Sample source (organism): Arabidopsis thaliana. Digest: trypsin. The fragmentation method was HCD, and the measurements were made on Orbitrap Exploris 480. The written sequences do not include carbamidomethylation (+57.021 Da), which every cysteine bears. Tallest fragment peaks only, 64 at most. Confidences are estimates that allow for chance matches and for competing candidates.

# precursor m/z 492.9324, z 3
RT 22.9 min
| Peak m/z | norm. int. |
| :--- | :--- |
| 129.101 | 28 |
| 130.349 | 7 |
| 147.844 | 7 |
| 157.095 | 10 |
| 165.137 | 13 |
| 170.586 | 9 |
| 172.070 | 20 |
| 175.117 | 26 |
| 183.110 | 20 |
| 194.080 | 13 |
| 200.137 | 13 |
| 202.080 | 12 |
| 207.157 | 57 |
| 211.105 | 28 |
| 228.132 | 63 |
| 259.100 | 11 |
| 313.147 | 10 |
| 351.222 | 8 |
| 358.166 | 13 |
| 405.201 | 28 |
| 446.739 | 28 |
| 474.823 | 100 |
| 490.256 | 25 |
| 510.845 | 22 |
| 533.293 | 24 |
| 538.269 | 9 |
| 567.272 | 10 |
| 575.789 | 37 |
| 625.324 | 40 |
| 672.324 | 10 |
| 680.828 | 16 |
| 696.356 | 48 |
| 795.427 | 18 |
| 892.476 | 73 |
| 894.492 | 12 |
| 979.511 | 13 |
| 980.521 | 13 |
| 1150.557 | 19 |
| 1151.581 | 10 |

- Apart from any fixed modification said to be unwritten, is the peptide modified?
  No, none.

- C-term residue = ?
  That is arginine (R).

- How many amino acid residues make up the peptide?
  13 amino acid residues.

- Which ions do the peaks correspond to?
  175.12 (y1 +R), 405.20 (y3 +TE), 533.29 (y4 +K), 696.36 (y5 +Y), 795.43 (y6 +V), 892.48 (y7 +P), 446.74 (y7(2+)), 979.51 (y8 +S), 490.26 (y8(2+)), 1150.56 (y10 +GN), 575.79 (y10(2+)), 625.32 (y11(2+) +V), 228.13 (b2 +VQ), 538.27 (y9-18(2+)), 567.27 (y10-17(2+)), 680.83 (y12-17(2+)), 211.11 (b2-17), 200.14 (a2), 129.10 (internal VG-28), 157.10 (internal VG), 172.07 (internal GN), 202.08 (internal NS), 259.10 (internal GNS), 358.17 (internal VGNS), 980.52 (y8 isotope)

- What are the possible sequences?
    VQVGNSPVYKTER: 0.99

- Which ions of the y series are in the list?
  y1, y3, y4, y5, y6, y7, y8, y10 and y11.

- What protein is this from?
  non-specific serine/threonine protein kinase (AT9943_LOCUS10040, A0A7G2EM74), residues 132 to 144 (shared; other genes: 4).